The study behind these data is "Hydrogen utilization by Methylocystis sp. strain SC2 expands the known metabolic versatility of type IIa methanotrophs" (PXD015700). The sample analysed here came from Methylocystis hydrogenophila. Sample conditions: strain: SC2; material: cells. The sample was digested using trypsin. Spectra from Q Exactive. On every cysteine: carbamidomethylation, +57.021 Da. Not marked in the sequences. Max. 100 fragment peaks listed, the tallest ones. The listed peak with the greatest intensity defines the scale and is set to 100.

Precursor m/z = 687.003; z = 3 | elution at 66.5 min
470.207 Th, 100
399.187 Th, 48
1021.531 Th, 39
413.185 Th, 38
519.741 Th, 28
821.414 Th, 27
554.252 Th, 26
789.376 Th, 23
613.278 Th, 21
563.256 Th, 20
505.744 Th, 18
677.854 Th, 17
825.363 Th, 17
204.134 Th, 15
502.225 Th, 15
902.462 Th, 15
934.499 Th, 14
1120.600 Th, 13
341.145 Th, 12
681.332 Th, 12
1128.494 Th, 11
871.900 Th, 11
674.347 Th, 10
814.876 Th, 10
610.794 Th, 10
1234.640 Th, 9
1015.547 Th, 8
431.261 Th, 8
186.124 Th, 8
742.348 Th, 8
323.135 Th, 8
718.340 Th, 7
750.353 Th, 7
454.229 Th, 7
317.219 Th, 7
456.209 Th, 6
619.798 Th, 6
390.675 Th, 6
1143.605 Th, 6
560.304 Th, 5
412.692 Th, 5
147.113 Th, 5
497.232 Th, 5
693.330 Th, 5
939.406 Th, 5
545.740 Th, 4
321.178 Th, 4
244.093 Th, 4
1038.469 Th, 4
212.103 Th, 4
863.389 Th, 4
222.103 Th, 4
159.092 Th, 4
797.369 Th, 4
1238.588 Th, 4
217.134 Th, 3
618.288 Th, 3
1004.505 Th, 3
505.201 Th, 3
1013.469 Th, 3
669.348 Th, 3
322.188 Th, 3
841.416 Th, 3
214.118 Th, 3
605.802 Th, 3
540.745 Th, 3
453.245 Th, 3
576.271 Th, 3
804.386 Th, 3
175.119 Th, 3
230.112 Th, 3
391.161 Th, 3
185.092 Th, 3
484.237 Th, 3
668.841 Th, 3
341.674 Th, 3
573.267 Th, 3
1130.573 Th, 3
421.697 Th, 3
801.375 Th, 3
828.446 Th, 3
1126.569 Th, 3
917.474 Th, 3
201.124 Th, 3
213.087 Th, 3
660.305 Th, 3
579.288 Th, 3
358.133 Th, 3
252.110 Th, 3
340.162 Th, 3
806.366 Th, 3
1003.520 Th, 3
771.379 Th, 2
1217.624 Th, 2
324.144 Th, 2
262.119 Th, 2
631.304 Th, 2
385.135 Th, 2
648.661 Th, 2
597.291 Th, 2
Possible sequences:
- DRTEWHNVSIFNENLGK	firm, 99%
Explained intensity: 62%
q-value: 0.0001
From protein: Single-stranded DNA-binding protein (ssb, A0ABX6EFI9)
Measured neutral mass: 2057.987 Da
Assigned peaks: y1 = 147.113 | W immonium = 159.092 | y2-H2O = 186.124 | int SI = 201.124 | y2 = 204.134 | int NV = 214.118 | int NE = 244.093 | int HN = 252.110 | int FN = 262.119 | y3 = 317.219 | int WH = 324.144 | int NEN = 358.133 | int FNE = 391.161 | b6²⁺ = 413.185 | y4 = 431.261 | b7²⁺ = 470.207 | b4 = 502.225 | int FNEN = 505.201 | b8²⁺ = 519.741 | b9-H2O²⁺ = 554.252 | y5 = 560.304 | b9²⁺ = 563.256 | b10-H2O²⁺ = 610.794 | b10²⁺ = 619.798 | y16³⁺ = 648.661 | y6 = 674.347 | precursor-NH3³⁺ = 681.332 | b11²⁺ = 693.330 | b12²⁺ = 750.353 | a6 = 797.369 | y7-NH3 = 804.386 | b13-NH3²⁺ = 806.366 | b13²⁺ = 814.876 | y7 = 821.414 | b6 = 825.363 | b14-NH3²⁺ = 863.389 | b14²⁺ = 871.900 | y8-NH3 = 917.474 | y8 = 934.499 | b7 = 939.406 | y9-H2O = 1003.520 | y9-NH3 = 1004.505 | y9 = 1021.531 | b8 = 1038.469 | y10 = 1120.600 | y11-NH3 = 1217.624 | y11 = 1234.640 | b10 = 1238.588